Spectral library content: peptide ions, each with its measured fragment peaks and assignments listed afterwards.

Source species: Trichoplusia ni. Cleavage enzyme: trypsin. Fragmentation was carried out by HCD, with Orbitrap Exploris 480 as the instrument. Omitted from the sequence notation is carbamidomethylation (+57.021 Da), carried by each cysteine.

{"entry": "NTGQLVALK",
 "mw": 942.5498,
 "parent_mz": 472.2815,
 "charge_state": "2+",
 "moz": [120.081, 126.055, 129.066, 129.102, 130.086, 133.043, 143.082, 147.113, 157.061, 159.077, 171.076, 175.071, 186.087, 188.103, 193.097, 207.113, 216.098, 234.145, 244.165, 260.196, 284.196, 297.120, 299.171, 331.234, 370.209, 398.239, 410.204, 430.302, 440.766, 469.275, 543.386, 592.302, 593.306, 621.333, 654.421, 671.444, 728.466, 740.380, 829.511, 839.497],
 "relInt": [379, 80, 384, 654, 413, 120, 433, 757, 132, 88, 505, 145, 190, 719, 151, 87, 445, 149, 100, 300, 144, 149, 243, 599, 86, 128, 83, 427, 183, 127, 413, 150, 167, 97, 123, 138, 999, 187, 135, 297],
 "label": ["", "", "", "y1-H2O", "y1-NH3", "", "", "y1", "", "int. TG", "", "", "int. GQ", "a2", "", "", "b2", "", "", "y2", "int. LVA", "", "int. GQL", "y3", "", "int. GQLV", "", "y4", "", "", "y5", "", "", "", "y6-NH3", "y6", "y7", "", "y8", ""]}
Reliability: confident, 99%

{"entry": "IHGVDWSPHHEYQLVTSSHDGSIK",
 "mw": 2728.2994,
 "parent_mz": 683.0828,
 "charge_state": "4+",
 "moz": [129.102, 130.086, 147.113, 159.091, 166.061, 223.155, 234.123, 251.150, 308.171, 404.250, 466.227, 492.215, 492.565, 519.278, 520.241, 529.576, 648.299, 650.559, 654.808, 655.062, 655.311, 656.338, 668.789, 725.334, 729.831, 737.317, 743.368, 776.345, 780.357, 785.346, 793.860, 795.375, 827.395, 830.399, 850.402, 850.906, 913.438, 931.447, 1030.514, 1336.572],
 "relInt": [301, 187, 218, 114, 555, 225, 256, 739, 111, 144, 195, 102, 125, 150, 123, 212, 140, 95, 157, 202, 205, 165, 188, 124, 234, 247, 220, 97, 100, 113, 763, 99, 114, 425, 202, 308, 102, 999, 313, 111],
 "label": ["y1-H2O", "y1-NH3", "y1", "Imm-W", "", "a2", "", "b2", "b3", "y4", "y9 2+", "", "", "y5", "", "b13 3+", "b11 2+", "", "y23 4+", "y23 4+ 13C", "y23 4+ 13C2", "y6", "", "", "b12 2+", "", "y7", "", "", "b13-NH3 2+", "b13 2+", "b7", "", "y8", "b14 2+", "b14 2+ 13C", "y9-H2O", "y9", "y10", ""]}
Reliability: confident, 99%

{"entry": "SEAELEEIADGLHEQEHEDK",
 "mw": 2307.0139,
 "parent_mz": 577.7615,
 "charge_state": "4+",
 "moz": [120.081, 127.087, 130.065, 131.118, 147.113, 159.092, 173.092, 187.086, 189.087, 190.118, 195.087, 201.087, 215.138, 217.082, 230.114, 243.133, 244.165, 262.140, 274.122, 284.124, 288.119, 301.150, 376.219, 417.162, 419.225, 526.227, 605.275, 611.291, 611.781, 638.340, 668.791, 704.310, 709.377, 760.851, 797.373, 808.446, 825.375, 914.385, 925.431, 1051.441],
 "relInt": [158, 180, 193, 309, 188, 668, 478, 181, 545, 427, 165, 306, 271, 540, 187, 205, 233, 173, 306, 263, 192, 224, 191, 199, 202, 225, 211, 880, 164, 250, 313, 999, 546, 277, 205, 404, 189, 219, 253, 265],
 "label": ["", "", "", "", "y1", "", "int. EA-CO", "", "a2", "", "", "int. EA", "int. EL-CO", "b2", "", "int. EL", "", "y2", "", "", "b3", "", "", "b4", "", "y8 2+", "", "", "", "", "y11 2+", "y12 2+", "", "y13 2+", "", "", "y14 2+", "y7", "", "y8"]}
Reliability: confident, 99%

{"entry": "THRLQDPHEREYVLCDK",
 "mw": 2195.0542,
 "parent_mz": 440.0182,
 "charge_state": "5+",
 "moz": [129.102, 130.086, 133.043, 136.076, 147.113, 166.061, 235.118, 239.114, 262.140, 263.166, 268.158, 304.685, 318.683, 325.155, 325.672, 345.669, 354.182, 367.190, 367.684, 376.195, 392.690, 395.215, 406.687, 412.302, 422.170, 442.224, 450.214, 456.222, 467.232, 482.566, 513.278, 521.586, 535.256, 606.290, 650.341, 674.819, 751.385, 781.878, 812.366, 814.381],
 "relInt": [191, 158, 98, 170, 153, 122, 147, 89, 140, 61, 88, 66, 140, 88, 376, 76, 57, 79, 65, 999, 165, 59, 138, 57, 203, 130, 350, 80, 60, 671, 197, 69, 155, 257, 125, 530, 189, 71, 85, 61],
 "label": ["y1-H2O", "y1-NH3", "Imm-C(cam)", "Imm-Y", "y1", "", "int. PH", "b2", "y2", "", "", "", "b5 2+", "", "", "", "", "b6-H2O 2+", "b6-NH3 2+", "b6 2+", "", "b3", "", "", "y3", "", "y10 3+", "", "b11 3+", "y11 3+", "int. RLQD", "b12 3+", "y4", "y9 2+", "", "y10 2+", "b6", "b12 2+", "int. PHEREY", ""]}
Reliability: confident, 99%

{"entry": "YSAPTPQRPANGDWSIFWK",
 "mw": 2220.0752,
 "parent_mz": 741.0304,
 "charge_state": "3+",
 "moz": [120.081, 129.102, 130.065, 130.086, 136.076, 141.102, 147.113, 159.091, 169.097, 171.113, 178.086, 199.107, 216.065, 223.107, 233.092, 251.102, 304.129, 333.192, 480.260, 555.262, 567.955, 568.288, 654.312, 680.378, 836.401, 851.427, 851.930, 866.455, 901.952, 906.945, 950.478, 950.979, 985.996, 1029.509, 1030.013, 1034.501, 1222.592, 1369.663, 1420.698, 1567.761],
 "relInt": [128, 90, 99, 94, 999, 74, 177, 354, 84, 333, 76, 244, 100, 287, 890, 215, 299, 414, 281, 78, 136, 179, 87, 73, 80, 758, 889, 119, 183, 84, 469, 626, 102, 100, 169, 83, 80, 112, 73, 113],
 "label": ["Imm-F", "y1-H2O", "", "y1-NH3", "Imm-Y", "int. AP-CO", "y1", "Imm-W", "int. AP", "int. PT-CO", "", "int. PT", "", "a2", "b2-H2O", "b2", "b3-H2O", "y2", "y3", "", "", "", "", "y5", "", "y14 2+", "y14 2+ 13C", "y6", "y15 2+", "", "y16 2+", "y16 2+ 13C", "y17 2+", "y18 2+", "y18 2+ 13C", "", "b12-H2O", "", "", ""]}
Reliability: confident, 99%

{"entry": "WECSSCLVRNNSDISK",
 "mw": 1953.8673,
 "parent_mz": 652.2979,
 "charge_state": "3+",
 "moz": [129.102, 130.065, 130.086, 132.081, 133.043, 147.113, 159.083, 159.092, 160.076, 170.060, 216.102, 216.134, 225.102, 234.144, 253.097, 271.108, 288.135, 299.103, 316.129, 347.229, 587.254, 646.623, 647.279, 686.327, 687.850, 696.850, 740.365, 811.376, 820.379, 820.882, 875.897, 876.402, 884.900, 933.476, 1046.462, 1133.503, 1293.532, 1294.532, 1406.610, 1422.572],
 "relInt": [252, 369, 160, 182, 120, 279, 64, 999, 80, 822, 432, 106, 133, 645, 62, 193, 170, 197, 163, 178, 138, 101, 72, 65, 56, 135, 207, 72, 451, 542, 185, 229, 389, 130, 70, 106, 189, 211, 73, 175],
 "label": ["y1-H2O", "", "y1-NH3", "", "Imm-C(cam)", "y1", "", "Imm-W", "", "", "", "y2-H2O", "", "y2", "", "", "a2", "", "b2", "y3", "", "precursor-NH3 3+", "", "", "y12-H2O 2+", "y12 2+", "y13 2+", "y14-H2O 2+", "y14 2+", "y14 2+ 13C", "y15-H2O 2+", "y15-H2O 2+ 13C", "y15 2+", "y8", "", "", "", "", "", ""]}
Reliability: confident, 99%